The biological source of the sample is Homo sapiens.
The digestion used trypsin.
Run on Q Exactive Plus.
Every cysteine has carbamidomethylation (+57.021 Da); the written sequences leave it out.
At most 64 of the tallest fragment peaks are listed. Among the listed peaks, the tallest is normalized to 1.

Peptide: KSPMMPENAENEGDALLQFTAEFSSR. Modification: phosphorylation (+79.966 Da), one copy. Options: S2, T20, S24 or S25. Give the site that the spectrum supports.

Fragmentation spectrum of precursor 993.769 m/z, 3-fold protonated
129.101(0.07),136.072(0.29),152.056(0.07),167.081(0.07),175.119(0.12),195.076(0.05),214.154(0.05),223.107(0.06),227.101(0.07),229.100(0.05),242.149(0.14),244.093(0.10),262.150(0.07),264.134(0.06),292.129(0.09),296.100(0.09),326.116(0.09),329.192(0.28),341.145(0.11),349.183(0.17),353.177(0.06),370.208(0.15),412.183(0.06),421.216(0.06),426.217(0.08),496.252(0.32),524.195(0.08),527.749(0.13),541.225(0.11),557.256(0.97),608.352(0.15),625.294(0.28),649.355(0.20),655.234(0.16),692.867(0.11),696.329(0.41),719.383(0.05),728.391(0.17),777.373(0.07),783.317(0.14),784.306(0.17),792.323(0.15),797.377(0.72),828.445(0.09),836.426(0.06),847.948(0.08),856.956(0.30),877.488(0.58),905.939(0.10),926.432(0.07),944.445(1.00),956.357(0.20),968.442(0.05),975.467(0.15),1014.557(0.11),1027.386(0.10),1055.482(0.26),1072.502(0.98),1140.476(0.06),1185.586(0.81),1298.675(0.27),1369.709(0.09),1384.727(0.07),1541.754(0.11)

The site is S2, that is, KS[Phospho]PMMPENAENEGDALLQFTAEFSSR. The modification must be on S2, not on T20, to fit y8+ at 944.445, y9+ at 1072.502 and y10+ at 1185.586. Modification at S2 explains y8+ at 944.445, y9+ at 1072.502 and y10+ at 1185.586; modification at S24 does not. y8+ at 944.445, y9+ at 1072.502 and y10+ at 1185.586 will fit S2 but will not fit S25.

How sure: near certain
Assignments:
ion	m/z
y1+	175.12
int. LQ-CO	214.15
int. PE	227.10
int. PM	229.10
int. LQ	242.15
int. EN	244.09
y2+	262.15
b2+	296.10
int. PEN	341.15
y3+	349.18
int. PENA	412.18
b4-H3PO4+	426.22
y4+	496.25
b4+	524.20
y9-H2O++	527.75
int. PENAE	541.23
b5-H3PO4+	557.26
y5+	625.29
b5+	655.23
y6+	696.33
b15-H3PO4++	792.32
y7+	797.38
y8-H2O+	926.43
y8+	944.45
y9-NH3+	1055.48
y9+	1072.50
y10+	1185.59
y11+	1298.68
y12+	1369.71
y14+	1541.75